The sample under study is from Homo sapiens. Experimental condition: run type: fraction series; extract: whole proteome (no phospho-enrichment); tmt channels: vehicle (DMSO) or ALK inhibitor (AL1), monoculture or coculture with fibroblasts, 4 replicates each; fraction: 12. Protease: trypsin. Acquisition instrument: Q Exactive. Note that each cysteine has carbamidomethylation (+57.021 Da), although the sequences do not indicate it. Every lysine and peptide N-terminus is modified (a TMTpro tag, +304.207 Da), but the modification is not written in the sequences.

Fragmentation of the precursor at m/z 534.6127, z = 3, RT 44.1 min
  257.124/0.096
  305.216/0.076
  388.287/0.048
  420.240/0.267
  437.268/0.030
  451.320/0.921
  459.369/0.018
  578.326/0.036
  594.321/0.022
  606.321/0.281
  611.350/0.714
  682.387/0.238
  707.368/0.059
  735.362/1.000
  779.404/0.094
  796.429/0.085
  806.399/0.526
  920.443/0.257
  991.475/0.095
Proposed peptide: DWEANACK
Assignment confidence: 99%
Monoisotopic mass: 1600.8165 Da; Share of listed intensity explained: 98%; Bond coverage: 7 of 7; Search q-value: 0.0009; Neutral mass: 1600.816 Da
Peak assignments:
  257.124/0.096 <internal ANA>
  305.216/0.076 <intact tag>
  388.287/0.048 <n/a>
  420.240/0.267 <b1>
  437.268/0.030 <n/a>
  451.320/0.921 <y1>
  459.369/0.018 <n/a>
  578.326/0.036 <a2>
  594.321/0.022 <y2-NH3>
  606.321/0.281 <b2>
  611.350/0.714 <y2>
  682.387/0.238 <y3>
  707.368/0.059 <a3>
  735.362/1.000 <b3>
  779.404/0.094 <y4-NH3>
  796.429/0.085 <y4>
  806.399/0.526 <b4>
  920.443/0.257 <b5>
  991.475/0.095 <b6>